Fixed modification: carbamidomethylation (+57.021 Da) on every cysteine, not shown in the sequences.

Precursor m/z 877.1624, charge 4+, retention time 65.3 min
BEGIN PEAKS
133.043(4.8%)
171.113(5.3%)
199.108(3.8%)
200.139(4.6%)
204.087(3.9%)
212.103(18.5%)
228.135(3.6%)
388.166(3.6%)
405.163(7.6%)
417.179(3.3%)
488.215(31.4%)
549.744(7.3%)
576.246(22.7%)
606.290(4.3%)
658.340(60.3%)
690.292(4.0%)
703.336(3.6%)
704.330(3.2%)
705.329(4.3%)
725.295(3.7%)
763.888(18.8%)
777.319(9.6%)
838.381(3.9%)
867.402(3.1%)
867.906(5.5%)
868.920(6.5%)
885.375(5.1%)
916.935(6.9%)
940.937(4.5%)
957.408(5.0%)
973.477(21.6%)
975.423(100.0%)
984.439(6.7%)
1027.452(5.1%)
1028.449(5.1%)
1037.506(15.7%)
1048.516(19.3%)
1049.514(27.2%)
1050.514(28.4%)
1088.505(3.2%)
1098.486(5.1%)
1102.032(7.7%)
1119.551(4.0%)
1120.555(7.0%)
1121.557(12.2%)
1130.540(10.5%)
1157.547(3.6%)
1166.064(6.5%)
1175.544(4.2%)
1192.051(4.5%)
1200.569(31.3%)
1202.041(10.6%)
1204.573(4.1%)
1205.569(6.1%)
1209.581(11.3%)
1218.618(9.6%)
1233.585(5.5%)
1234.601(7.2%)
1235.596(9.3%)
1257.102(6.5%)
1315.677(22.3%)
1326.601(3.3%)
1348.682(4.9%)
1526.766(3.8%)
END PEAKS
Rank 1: CVQTHCVVNIDGVNHVLQEGASLPTSNPGCDK
ID confidence: confident
Modifications: only the fixed ones | Matched intensity: 55% | Bond coverage: 18 of 31 | Source protein: Mucin-5B (muc2.1, A0AC58IXE6) | Protein positions: 3122-3153 | Species: Danio rerio | Measured neutral mass: 3504.620 Da | Order taken from the database: C1-Q3, T4-V7, G12-H15, P24-T25, P28-K32
Peak annotations: 133.043 a1, 171.113 internal PT-CO, 199.108 internal PT, 200.139 internal VQ-CO, 212.103 internal NP, 228.135 internal VQ, 388.166 b3, 488.215 y9 2+, 549.744 b9 2+, 576.246 y5, 606.290 b10 2+, 690.292 y6, 777.319 y7, 867.402 b15 2+, 867.906 b15 2+ isotope, 885.375 b7, 916.935 b16 2+, 957.408 y9-H2O, 973.477 b17 2+, 975.423 y9, 984.439 b8, 1037.506 b18 2+, 1088.505 y10, 1098.486 b9, 1102.032 b19 2+, 1130.540 b20 2+, 1157.547 y11-H2O, 1166.064 b21 2+, 1175.544 y11, 1200.569 b22-H2O 2+, 1204.573 y23 2+, 1209.581 b22 2+, 1257.102 b23-H2O 2+, 1326.601 b11

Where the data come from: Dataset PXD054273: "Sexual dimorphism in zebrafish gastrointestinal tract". organism=Danio rerio. Sample conditions: material: gastrointestinal tract. Protease: trypsin. Fragmentation: HCD; instrument: Q Exactive HF.